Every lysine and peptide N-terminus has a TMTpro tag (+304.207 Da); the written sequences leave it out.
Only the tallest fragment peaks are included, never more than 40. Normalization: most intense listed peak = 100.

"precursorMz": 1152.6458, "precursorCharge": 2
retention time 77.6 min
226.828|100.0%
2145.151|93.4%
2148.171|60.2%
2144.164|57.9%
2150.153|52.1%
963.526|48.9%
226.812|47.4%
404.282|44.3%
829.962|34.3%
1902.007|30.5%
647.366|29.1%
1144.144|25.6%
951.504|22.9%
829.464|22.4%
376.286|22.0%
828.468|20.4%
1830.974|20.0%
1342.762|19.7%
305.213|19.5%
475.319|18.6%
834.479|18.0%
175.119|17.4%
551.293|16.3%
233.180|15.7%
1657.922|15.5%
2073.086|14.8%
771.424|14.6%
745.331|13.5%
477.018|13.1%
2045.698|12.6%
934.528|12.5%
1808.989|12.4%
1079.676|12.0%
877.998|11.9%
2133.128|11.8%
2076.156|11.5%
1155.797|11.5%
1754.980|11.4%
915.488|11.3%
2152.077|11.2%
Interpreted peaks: y1 +R at 175.119, y4 +NYV at 551.293, y7 +AIV at 834.479, y8 +E at 963.526, y11 +KFD at 1657.922, y11 2+ at 829.464, y13 2+ +GD at 915.488, b1 +V at 404.282, b2 +A at 475.319, b4 +GD at 647.366, b5 +K at 1079.676, b9 2+ at 771.424, b12 2+ +IVN at 934.528, a1 at 376.286, whole tag at 305.213, y11 2+ M+1 at 829.962
Sequences that fit:
- VAGDKFDEAIVNYVR 0.99
Modifications: only the fixed ones
Molecular formula: C92[13C]14H168N22[15N]4O30
Share of listed intensity explained: 34%
Backbone bonds with an ion: 10 of 14
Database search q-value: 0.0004
Protein match: Cell shape-determining protein MreB (mreB, Q6MR84)
Precursor neutral mass: 2303.277 Da

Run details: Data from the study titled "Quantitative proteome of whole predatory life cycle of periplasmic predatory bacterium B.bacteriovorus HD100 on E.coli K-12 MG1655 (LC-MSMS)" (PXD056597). Source organism: Bdellovibrio bacteriovorus HD100. Experimental condition: strain: HD100 and K-12 MG1655; material: cell pellet; genotype: wild type; medium: Ca/HEPES buffer. Proteins were cut into peptides with trypsin. Measurements were performed with Orbitrap Fusion Lumos as the instrument.